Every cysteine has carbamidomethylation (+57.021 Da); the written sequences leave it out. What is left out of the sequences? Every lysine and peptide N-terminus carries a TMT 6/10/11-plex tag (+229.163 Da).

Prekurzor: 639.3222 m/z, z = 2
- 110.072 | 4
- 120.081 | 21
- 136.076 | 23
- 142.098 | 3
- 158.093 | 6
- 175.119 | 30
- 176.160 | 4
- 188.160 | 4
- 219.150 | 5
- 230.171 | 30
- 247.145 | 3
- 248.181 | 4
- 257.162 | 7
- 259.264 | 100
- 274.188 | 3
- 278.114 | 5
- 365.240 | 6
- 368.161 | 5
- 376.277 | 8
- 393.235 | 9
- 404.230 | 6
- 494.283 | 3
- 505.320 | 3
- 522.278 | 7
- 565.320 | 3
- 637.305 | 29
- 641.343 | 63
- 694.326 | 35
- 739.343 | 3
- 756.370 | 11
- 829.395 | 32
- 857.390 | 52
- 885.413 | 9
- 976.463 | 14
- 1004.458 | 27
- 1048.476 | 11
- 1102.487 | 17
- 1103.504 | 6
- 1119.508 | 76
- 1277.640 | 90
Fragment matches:
m/z 120.08: imm(F)
m/z 136.08: imm(Y)
m/z 158.09: y1-NH3
m/z 175.12: y1
m/z 219.15: internal-FV-CO
m/z 230.17: whole tag
m/z 247.15: internal-FV
m/z 257.16: y2-NH3
m/z 274.19: y2
m/z 365.24: a1
m/z 368.16: internal-GYF
m/z 393.24: b1
m/z 404.23: y3-NH3
m/z 494.28: a2
m/z 522.28: b2
m/z 637.31: b3
m/z 641.34: y5
m/z 694.33: b4
m/z 739.34: y6-NH3
m/z 756.37: y6
m/z 829.40: a5
m/z 857.39: b5
m/z 885.41: y7
m/z 976.46: a6
m/z 1004.46: b6
m/z 1277.64: p
Interpretation: YEDGYFVR
Confidence: very strong
Competing matches: none
PTMs: only the fixed ones
Elemental formula: C57[13C]4H85N12[15N]O17
Calculated mass: 1276.6291 Da
Precursor error: +0.6 ppm
Backbone bonds with an ion: 7 of 7
Protein match: DNA ligase (ligA, O31498)
Protein's organism: Bacillus subtilis
Measured neutral mass: 1276.630 Da
Stretches of unproven order: none

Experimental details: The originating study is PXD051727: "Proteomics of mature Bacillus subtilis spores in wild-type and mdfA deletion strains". Species of origin: Bacillus subtilis PY79. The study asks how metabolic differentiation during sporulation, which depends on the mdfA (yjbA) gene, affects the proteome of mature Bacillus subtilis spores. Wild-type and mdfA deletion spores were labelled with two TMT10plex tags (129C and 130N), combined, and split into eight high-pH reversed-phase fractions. Conditions of this sample: strain: PY79; material: mature spores; extract: high pH reversed-phase peptide fraction; fraction: 2. enzyme=trypsin. The measurements were made on Orbitrap Fusion.